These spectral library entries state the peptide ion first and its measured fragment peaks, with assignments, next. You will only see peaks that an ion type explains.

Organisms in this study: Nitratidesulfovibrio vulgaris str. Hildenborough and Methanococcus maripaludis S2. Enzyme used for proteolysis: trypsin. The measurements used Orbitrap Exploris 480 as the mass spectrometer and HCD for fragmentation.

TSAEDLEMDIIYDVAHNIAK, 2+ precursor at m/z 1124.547
129.10|16 (y1-H2O)
171.08|10 (b2-H2O)
189.09|8 (b2)
201.09|7 (internal AE)
218.15|16 (y2)
229.12|7 (internal DL)
242.12|24 (b3-H2O)
243.14|7 (internal LE)
245.08|6 (internal ED)
260.13|11 (b3)
316.11|15 (internal AED)
358.16|11 (internal EDL)
371.16|7 (b4-H2O)
389.17|15 (b4)
403.15|12 (internal SAED)
445.28|23 (y4)
486.18|22 (b5-H2O)
504.19|42 (b5)
582.34|35 (y5)
589.28|12 (a6)
599.27|27 (b6-H2O)
617.28|25 (b6)
653.38|39 (y6)
718.33|8 (a7)
728.31|27 (b7-H2O)
746.32|38 (b7)
752.44|31 (y7)
816.40|6 (y14++)
859.36|8 (b8-H2O)
867.47|33 (y8)
877.37|11 (b8)
930.46|9 (y16++)
974.39|11 (b9-H2O)
992.39|41 (b9)
1030.53|100 (y9)
1087.48|10 (b10-H2O)
1105.46|21 (b10)
1115.55|19 (parent-H2O++)
1143.62|89 (y10)
1256.70|48 (y11)
1371.73|62 (y12)
1485.74|8 (y13-NH3)
1502.77|65 (y13)
1631.81|47 (y14)
1744.92|11 (y15)
1859.93|7 (y16)
Estimated confidence: 99%